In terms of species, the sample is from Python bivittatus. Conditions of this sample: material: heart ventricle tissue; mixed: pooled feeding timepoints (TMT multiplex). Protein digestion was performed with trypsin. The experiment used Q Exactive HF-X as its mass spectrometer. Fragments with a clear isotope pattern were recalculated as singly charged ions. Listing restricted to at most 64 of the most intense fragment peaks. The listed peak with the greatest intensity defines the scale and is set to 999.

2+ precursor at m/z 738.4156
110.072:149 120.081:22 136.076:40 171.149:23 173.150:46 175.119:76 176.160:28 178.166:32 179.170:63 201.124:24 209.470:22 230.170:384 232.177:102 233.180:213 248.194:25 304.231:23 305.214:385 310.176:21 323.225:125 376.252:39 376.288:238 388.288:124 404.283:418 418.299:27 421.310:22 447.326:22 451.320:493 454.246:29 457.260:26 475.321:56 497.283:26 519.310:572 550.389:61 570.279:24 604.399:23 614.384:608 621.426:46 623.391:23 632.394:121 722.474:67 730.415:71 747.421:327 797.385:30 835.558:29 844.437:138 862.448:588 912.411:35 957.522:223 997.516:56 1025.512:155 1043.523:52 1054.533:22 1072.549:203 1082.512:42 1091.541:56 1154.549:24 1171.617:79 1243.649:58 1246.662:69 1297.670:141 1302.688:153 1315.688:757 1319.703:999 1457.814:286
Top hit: (tmtpro)-VDLDDYK(tmtpro) - 0.99
Molecular formula: C54[13C]14H108N10[15N]4O21 | Precursor mass error: +0.1 ppm | Cleavages seen: 6 of 6 | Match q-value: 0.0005 | Organism: Python bivittatus | Precursor neutral mass: 1474.817 Da | Residues whose order the peaks leave open: none
Annotation:
- y2, 614.384
- b5, 862.448
- b2, 519.310
- y1, 451.320
- b1, 404.283
- cleaved tag, 305.214
- b4, 747.421
- a1, 376.288
- y5, 957.522
- y6, 1072.549
- b6, 1025.512
- y4, 844.437
- b3, 632.394
- a6, 997.516
- immonium Y, 136.076
- a3, 604.399
- y6-H2O, 1054.533